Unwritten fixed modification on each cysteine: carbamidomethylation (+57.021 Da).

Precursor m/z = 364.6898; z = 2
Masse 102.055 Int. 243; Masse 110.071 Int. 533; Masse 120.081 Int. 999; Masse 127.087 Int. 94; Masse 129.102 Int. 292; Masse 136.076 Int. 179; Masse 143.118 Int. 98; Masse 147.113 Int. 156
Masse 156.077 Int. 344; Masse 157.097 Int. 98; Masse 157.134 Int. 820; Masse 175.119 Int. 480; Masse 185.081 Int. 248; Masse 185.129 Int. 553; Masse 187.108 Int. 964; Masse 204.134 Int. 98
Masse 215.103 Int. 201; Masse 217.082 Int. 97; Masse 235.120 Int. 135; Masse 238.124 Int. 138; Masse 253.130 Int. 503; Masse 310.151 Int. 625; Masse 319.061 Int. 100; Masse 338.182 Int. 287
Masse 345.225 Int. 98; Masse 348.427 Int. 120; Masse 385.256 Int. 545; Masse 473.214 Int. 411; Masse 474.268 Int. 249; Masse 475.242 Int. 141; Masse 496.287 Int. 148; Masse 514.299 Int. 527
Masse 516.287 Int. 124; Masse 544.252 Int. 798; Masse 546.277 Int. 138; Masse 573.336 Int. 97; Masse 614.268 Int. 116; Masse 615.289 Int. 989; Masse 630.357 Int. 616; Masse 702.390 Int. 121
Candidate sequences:
* IAAYGPH 99%
Modifications: none | Molecular formula: C34H49N9O9 | Explained intensity: 44% | Measured neutral mass: 727.365 Da | Cleavage: one end was not made by the enzyme | Stretches of unproven order: none
Interpreted peaks: y1 at 156.077; y2 at 253.130; y3 at 310.151; y4 at 473.214; y5 at 544.252; y6 at 615.289; b2 at 185.129; y2-H2O at 235.120; a2 at 157.134; immonium H at 110.071; immonium Y at 136.076

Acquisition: For digestion, trypsin was used. Acquisition: HCD on Orbitrap Exploris 480.